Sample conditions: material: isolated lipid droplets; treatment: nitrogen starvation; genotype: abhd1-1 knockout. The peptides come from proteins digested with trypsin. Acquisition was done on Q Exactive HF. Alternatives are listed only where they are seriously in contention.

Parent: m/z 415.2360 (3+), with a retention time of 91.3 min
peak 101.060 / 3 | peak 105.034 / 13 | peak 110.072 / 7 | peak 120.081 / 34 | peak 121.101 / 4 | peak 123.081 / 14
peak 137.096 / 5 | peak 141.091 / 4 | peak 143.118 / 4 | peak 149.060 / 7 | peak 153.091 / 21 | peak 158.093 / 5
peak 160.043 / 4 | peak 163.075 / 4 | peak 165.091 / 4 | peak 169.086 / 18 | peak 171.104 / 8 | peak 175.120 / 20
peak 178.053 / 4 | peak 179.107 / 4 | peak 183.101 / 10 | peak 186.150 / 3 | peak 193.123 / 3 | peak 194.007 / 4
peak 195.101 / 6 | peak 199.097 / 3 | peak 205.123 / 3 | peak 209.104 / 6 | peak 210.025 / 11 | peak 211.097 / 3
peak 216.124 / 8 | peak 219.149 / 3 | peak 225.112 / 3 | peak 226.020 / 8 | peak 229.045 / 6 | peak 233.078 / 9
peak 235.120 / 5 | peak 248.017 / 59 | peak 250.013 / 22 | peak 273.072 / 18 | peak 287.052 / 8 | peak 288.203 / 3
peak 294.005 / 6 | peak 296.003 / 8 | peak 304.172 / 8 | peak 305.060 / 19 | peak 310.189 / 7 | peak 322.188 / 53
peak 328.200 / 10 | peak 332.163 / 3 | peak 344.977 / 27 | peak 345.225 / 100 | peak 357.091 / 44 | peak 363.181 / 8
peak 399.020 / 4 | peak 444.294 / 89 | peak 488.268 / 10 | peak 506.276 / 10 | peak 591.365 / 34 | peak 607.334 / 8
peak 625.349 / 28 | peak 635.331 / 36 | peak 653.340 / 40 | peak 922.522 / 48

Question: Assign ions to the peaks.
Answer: 110.072 -> imm. H; 120.081 -> imm. F; 158.093 -> y_1-NH3; 175.120 -> y_1; 209.104 -> internal AH; 235.120 -> internal HP; 288.203 -> y_2; 304.172 -> b_3-H2O; 322.188 -> b_3; 328.200 -> y_3-NH3; 332.163 -> internal PSF; 345.225 -> y_3; 444.294 -> y_4; 488.268 -> b_5-H2O; 506.276 -> b_5; 591.365 -> y_5; 625.349 -> a_6; 635.331 -> b_6-H2O; 653.340 -> b_6; 922.522 -> y_8

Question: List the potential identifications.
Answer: {"IAHPSFFVGLR": 0.99}

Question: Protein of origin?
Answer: Squalene monooxygenase (CHLRE_17g734644v5, A0A2K3CR99), residues 220 to 230.